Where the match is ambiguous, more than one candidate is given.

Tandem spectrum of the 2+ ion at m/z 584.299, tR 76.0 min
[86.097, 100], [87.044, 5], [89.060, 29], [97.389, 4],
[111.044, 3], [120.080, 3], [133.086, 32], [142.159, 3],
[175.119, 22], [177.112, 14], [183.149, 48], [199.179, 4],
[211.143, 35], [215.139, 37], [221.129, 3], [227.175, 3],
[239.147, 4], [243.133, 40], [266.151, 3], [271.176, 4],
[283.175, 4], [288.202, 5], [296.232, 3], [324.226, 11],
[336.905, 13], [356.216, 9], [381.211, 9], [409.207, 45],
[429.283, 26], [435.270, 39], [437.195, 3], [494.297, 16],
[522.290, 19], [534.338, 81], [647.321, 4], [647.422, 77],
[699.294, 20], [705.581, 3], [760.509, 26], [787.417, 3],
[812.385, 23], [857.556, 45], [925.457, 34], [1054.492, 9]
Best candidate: IELLDFMMR
Posterior probability: 0.99
Modified residues: none; Chemical formula: C52H86N12O14S2; Monoisotopic mass: 1166.5828 Da; Share of listed intensity explained: 33%; Backbone bonds with an ion: 6 of 8; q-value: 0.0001; Species: Saccharomyces cerevisiae; Measured neutral mass: 1166.583 Da; Residues the ladder does not order: D5-F6
Ion assignments: 175.119 (y1 +R) | 437.195 (y3 +MM) | 699.294 (y5 +DF) | 812.385 (y6 +L) | 925.457 (y7 +L) | 1054.492 (y8 +E) | 243.133 (b2 +IE) | 356.216 (b3 +L) | 215.139 (a2) | 86.097 (immonium L/I) | 120.080 (immonium F)

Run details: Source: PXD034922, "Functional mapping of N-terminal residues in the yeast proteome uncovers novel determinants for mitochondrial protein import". The material is from Saccharomyces cerevisiae. IgG affinity purification of protein A-tagged NAT subunits with ribosomes; overnight trypsin digestion; nanoLC C18 50 cm column, 98 min gradient; Q Exactive Plus, positive mode, Top20 data-dependent HCD. Enzymatic digestion was performed using trypsin. Fragmented by HCD.